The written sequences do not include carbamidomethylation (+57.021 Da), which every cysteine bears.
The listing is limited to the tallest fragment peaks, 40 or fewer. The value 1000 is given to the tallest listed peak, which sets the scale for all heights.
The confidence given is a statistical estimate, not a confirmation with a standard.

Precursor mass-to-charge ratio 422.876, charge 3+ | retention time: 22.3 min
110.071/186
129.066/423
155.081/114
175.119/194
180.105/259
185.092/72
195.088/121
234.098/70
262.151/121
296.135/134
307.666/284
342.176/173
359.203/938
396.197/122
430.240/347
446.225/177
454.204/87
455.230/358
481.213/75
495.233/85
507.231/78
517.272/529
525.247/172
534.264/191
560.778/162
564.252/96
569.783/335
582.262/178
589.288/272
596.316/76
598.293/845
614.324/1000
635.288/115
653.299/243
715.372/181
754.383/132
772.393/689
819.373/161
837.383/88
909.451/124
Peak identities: 175.119 = y1+ | 262.151 = y2+ | 359.203 = y3+ | 180.105 = y3++ | 430.240 = y4+ | 517.272 = y5+ | 614.324 = y6+ | 307.666 = y6++ | 715.372 = y7+ | 772.393 = y8+ | 909.451 = y9+ | 455.230 = y9++ | 534.264 = y11++ | 569.783 = y12++ | 598.293 = y13++ | 129.066 = b2+ | 495.233 = b6+ | 653.299 = b8+ | 837.383 = b10+ | 342.176 = y3-NH3+ | 596.316 = y6-H2O+ | 754.383 = y8-H2O+ | 446.225 = y9-H2O++ | 560.778 = y12-H2O++ | 589.288 = y13-H2O++ | 635.288 = b8-H2O+ | 819.373 = b10-H2O+ | 185.092 = int. PS | 195.088 = int. HG | 296.135 = int. GTH | 110.071 = Imm-H
Top hit: AGAGTHGTPSAPSR [99%]
PTMs: none
Chemical formula: C51H83N19O19
Protein: Pleckstrin homology domain-containing family G member 5 (PLEKHG5, O94827)
Location: 887-900
Order not shown by the fragments: G4-T5

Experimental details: The sample was taken from Homo sapiens. Fragmentation method: HCD.